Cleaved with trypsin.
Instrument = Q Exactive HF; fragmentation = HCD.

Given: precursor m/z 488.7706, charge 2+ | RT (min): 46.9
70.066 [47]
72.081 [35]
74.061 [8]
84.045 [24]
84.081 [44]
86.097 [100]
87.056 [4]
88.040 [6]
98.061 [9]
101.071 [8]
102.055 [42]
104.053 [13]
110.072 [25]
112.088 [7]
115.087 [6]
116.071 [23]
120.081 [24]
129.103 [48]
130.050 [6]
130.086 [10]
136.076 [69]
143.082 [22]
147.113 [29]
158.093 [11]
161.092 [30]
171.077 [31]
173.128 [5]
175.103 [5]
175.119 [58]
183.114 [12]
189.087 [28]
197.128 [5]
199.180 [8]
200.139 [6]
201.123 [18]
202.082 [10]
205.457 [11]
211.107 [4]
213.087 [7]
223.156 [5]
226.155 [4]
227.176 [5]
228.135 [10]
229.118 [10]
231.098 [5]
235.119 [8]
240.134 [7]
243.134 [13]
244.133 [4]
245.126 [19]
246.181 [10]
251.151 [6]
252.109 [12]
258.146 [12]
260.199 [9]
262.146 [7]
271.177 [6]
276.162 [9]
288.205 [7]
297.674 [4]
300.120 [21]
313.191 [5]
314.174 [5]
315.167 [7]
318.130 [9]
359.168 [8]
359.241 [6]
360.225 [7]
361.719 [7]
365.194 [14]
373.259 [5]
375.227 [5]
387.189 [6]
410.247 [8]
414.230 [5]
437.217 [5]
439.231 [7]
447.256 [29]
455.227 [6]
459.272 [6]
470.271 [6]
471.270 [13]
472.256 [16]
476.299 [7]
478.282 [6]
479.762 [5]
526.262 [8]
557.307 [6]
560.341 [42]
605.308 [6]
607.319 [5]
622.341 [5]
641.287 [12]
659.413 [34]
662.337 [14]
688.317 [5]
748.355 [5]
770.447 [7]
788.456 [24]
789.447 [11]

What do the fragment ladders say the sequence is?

Precursor: m/z 488.7706; charge: 2+; neutral mass: 975.527 Da.

Start at 19.018 (water plus a proton) and follow the y series from the C-terminus:
y1 147.113: +128.095 = K
y2 246.181: +99.068 = V
y3 360.225: +114.044 = N
y4 447.256: +87.031 = S
y5 560.341: +113.085 = L/I
y6 659.413: +99.072 = V
y7 788.456: +129.043 = E
Step from the last y ion to MH+: 188.08 = tentatively G + M, or S + T, order unknown

Stepping through the b ions from the N-terminus, beginning from a proton (1.007):
b2 189.087: +188.080 = tentatively G + M, or S + T, order unknown
b3 318.130: +129.043 = E

From these steps alone: <188.080>EVLSNVK. Mass does not tell L from I, so L stands for either.

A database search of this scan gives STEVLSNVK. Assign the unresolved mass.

- ST: calculated 188.080, observed 188.080
The whole peptide comes to 975.524 Da, against 975.527 measured.

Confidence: 99%
Labelled peaks: {"86.097": "imm. L/I", "129.103": "y1-H2O", "84.081": "imm. K-NH3", "560.341": "y5", "102.055": "imm. E", "72.081": "imm. V", "659.413": "y6", "171.077": "b2-H2O", "161.092": "a2", "447.256": "y4", "147.113": "y1", "189.087": "b2", "788.456": "y7", "84.045": "imm. E-H2O", "300.120": "b3-H2O", "130.086": "y1-NH3", "246.181": "y2", "318.130": "b3", "74.061": "imm. T", "315.167": "int(LSN)", "360.225": "y3", "770.447": "y7-H2O", "479.762": "precursor-H2O^2", "87.056": "imm. N"}